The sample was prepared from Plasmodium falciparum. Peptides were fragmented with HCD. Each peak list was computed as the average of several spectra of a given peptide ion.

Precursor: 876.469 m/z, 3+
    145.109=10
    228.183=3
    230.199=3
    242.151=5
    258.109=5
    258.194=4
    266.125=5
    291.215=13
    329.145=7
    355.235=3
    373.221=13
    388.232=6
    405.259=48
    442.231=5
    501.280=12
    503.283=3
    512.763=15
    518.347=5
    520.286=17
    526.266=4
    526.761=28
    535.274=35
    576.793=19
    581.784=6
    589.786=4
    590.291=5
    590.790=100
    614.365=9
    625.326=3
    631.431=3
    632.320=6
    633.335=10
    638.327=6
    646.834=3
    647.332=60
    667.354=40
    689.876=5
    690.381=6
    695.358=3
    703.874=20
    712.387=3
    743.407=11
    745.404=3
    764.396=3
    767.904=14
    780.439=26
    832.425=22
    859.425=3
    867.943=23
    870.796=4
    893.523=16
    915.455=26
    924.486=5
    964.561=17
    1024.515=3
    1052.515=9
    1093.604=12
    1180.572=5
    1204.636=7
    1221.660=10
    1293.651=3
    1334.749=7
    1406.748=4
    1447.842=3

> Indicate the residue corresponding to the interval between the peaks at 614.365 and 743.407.
The step is 129.042; glutamate (E) has residue mass 129.043 and matches it.

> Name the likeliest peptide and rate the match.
{"(+144.10)-IDQLEGDHQLIQEALIFDNK(+144.10)": "almost certain, 99%"}

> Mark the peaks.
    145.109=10 cleaved tag
    228.183=3 ?
    230.199=3 a(1)
    242.151=5 QL internal
    258.109=5 QE internal
    258.194=4 b(1)
    266.125=5 HQ internal
    291.215=13 y(1)
    329.145=7 QEA internal
    355.235=3 QLI internal
    373.221=13 b(2)
    388.232=6 y(2)-NH3
    405.259=48 y(2)
    442.231=5 IQEA internal
    501.280=12 b(3)
    503.283=3 ?
    512.763=15 ?
    518.347=5 ?
    520.286=17 y(3)
    526.266=4 ?
    526.761=28 b(8)^2+
    535.274=35 ?
    576.793=19 ?
    581.784=6 b(9)-H2O^2+
    589.786=4 ?
    590.291=5 ?
    590.790=100 b(9)^2+
    614.365=9 b(4)
    625.326=3 ?
    631.431=3 ?
    632.320=6 ?
    633.335=10 ?
    638.327=6 b(10)-H2O^2+
    646.834=3 ?
    647.332=60 b(10)^2+
    667.354=40 y(4)
    689.876=5 ?
    690.381=6 ?
    695.358=3 b(11)-NH3^2+
    703.874=20 b(11)^2+
    712.387=3 ?
    743.407=11 b(5)
    745.404=3 ?
    764.396=3 ?
    767.904=14 b(12)^2+
    780.439=26 y(5)
    832.425=22 b(13)^2+
    859.425=3 b(14)-NH3^2+
    867.943=23 b(14)^2+
    870.796=4 precursor-NH3^3+
    893.523=16 y(6)
    915.455=26 b(7)
    924.486=5 b(15)^2+
    964.561=17 y(7)
    1024.515=3 a(8)
    1052.515=9 b(8)
    1093.604=12 y(8)
    1180.572=5 b(9)
    1204.636=7 y(9)-NH3
    1221.660=10 y(9)
    1293.651=3 b(10)
    1334.749=7 y(10)
    1406.748=4 b(11)
    1447.842=3 y(11)

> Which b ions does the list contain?
b1, b2, b3, b4, b5, b7, b8, b9, b10, b11, b12, b13, b14 and b15.

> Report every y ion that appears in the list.
y1, y2, y3, y4, y5, y6, y7, y8, y9, y10 and y11.

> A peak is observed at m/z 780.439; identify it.
Assignment for m/z 780.439: y(5), i.e. the last 5 residues (IFDNK), charge 1+.